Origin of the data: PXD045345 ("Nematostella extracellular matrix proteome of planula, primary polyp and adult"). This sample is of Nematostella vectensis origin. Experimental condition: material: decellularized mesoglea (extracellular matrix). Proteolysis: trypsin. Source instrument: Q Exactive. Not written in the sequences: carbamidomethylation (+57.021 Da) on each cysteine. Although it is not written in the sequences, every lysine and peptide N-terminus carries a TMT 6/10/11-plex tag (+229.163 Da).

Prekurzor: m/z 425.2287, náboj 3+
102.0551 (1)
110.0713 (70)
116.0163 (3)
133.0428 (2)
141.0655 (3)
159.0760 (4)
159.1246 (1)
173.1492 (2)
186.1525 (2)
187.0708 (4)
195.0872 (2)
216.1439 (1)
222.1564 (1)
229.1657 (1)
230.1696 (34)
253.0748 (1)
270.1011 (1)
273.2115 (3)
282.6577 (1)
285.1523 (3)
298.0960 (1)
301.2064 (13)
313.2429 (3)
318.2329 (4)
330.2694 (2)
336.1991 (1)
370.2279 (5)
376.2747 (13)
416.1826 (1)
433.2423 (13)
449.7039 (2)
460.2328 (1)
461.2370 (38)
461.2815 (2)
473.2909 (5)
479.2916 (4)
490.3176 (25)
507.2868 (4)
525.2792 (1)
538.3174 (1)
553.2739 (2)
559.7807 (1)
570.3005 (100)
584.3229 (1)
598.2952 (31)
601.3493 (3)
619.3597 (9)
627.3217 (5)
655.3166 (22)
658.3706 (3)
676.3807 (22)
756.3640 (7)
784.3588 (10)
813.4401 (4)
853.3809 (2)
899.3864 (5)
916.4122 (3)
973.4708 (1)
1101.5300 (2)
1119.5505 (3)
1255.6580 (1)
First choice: ACHGENK
Estimated confidence: 99%
Close rivals: none
Theoretical neutral mass: 1272.6651 Da
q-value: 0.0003
Neutral mass: 1272.664 Da
Order taken from the database: none
Interpreted peaks:
immonium E	102.0551
immonium H	110.0713
immonium C(cam)	133.0428
internal GE-CO	159.0760
internal GE	187.0708
internal HG	195.0872
tag ion	230.1696
internal CH-CO	270.1011
a1	273.2115
internal CH	298.0960
b1	301.2064
y1	376.2747
a2	433.2423
b6^2	449.7039
b2	461.2370
y2-NH3	473.2909
y2	490.3176
a3	570.3005
b3	598.2952
y3-H2O	601.3493
y3	619.3597
a4	627.3217
b4	655.3166
y4-H2O	658.3706
y4	676.3807
a5	756.3640
b5	784.3588
y5	813.4401
y6	973.4708